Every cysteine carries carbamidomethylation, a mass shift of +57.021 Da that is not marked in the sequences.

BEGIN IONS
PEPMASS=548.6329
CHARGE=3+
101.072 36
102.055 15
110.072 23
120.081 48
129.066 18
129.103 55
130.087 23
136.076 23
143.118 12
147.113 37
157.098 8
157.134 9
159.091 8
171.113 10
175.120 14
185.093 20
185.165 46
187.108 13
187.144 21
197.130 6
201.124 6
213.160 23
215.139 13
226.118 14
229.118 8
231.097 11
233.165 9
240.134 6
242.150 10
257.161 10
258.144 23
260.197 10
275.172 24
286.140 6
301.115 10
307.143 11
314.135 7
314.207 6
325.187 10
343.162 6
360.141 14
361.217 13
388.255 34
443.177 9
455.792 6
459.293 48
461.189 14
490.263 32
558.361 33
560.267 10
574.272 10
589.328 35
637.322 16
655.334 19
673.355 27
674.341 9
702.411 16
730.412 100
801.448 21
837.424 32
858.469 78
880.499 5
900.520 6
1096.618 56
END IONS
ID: VLTTEEIGAGDVALQK (high)
Mods: none; Precursor error: -0.5 ppm; Intensity explained: 53%; Cleavages seen: 10 of 15; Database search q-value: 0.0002; Protein's organism: Trypanosoma brucei; Order not fixed by the main ion series: V1-L2, T4-I7, G10-D11
Fragment matches:
ion	m/z
y7	730.41
y9	858.47
y1-H2O	129.10
y4	459.29
a2	185.17
y1	147.11
imm(Q)	101.07
y3	388.26
y5	558.36
y2	275.17
y2-NH3	258.14
b2	213.16
y1-NH3	130.09
y8	801.45
b6-H2O	655.33
imm(E)	102.06
internal TEE	360.14
internal TTEE	461.19
internal GAGD	301.12
y2-H2O	257.16
internal IGA	242.15
internal AGDV	343.16
internal DVA	286.14
b3	314.21

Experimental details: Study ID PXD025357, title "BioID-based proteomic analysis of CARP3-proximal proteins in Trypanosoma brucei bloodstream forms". Organism: Trypanosoma brucei. The protein sample was treated with trypsin for digestion. Instrument = Q Exactive. Note that fragments of known charge are reported as if singly charged.